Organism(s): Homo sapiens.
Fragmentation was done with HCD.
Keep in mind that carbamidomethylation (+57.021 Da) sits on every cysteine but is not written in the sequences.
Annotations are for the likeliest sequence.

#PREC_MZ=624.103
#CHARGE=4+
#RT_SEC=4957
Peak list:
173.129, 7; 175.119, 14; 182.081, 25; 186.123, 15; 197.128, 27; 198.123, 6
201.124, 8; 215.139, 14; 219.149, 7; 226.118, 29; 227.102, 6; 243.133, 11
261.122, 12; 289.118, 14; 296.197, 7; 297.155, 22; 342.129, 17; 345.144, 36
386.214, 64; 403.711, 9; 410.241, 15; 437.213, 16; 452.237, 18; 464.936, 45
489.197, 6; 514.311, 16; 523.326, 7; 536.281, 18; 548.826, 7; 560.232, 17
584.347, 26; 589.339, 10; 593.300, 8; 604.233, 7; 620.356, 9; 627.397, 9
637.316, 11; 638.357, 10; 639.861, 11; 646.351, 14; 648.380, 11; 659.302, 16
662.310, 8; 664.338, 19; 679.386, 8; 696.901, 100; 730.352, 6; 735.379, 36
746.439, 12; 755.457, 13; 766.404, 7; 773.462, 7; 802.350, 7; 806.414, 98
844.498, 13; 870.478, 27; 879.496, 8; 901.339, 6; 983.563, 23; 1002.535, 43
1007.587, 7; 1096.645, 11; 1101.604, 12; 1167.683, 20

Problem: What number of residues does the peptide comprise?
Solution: 25 amino acid residues.

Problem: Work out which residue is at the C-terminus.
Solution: That is arginine (R).

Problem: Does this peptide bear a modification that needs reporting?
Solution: No modifications to list.

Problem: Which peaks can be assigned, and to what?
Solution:
- y1 +R, 175.119
- y4 +PGG, 386.214
- y5 +K, 514.311
- y6 +L, 627.397
- y7 +Q, 755.457
- y8 +D, 870.478
- y9 +I, 983.563
- y10 +L, 1096.645
- y10^2+, 548.826
- y11 +A, 1167.683
- y11^2+, 584.347
- y12^2+ +Q, 648.380
- y13^2+ +P, 696.901
- y13^3+, 464.936
- y14^2+ +V, 746.439
- y16^2+ +PV, 844.498
- b4, 437.213
- b5 +V, 536.281
- b6 +G, 593.300
- b6^2+, 297.155
- b7 +A, 664.338
- b8 +A, 735.379
- b9 +A, 806.414
- b9^2+, 403.711
- b10^2+ +P, 452.237
- b11 +V, 1002.535
- b12 +V, 1101.604
- y12-NH3^2+, 639.861
- internal-PV, 197.128
- internal-PQ-CO, 198.123
- internal-PQ, 226.118
- internal-PVV, 296.197
- internal-PQAL, 410.241
- internal-PQALI, 523.326

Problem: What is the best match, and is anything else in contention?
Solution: DAIHVGAAAPVVPQALIDQLKPGGR (confidence 0.99)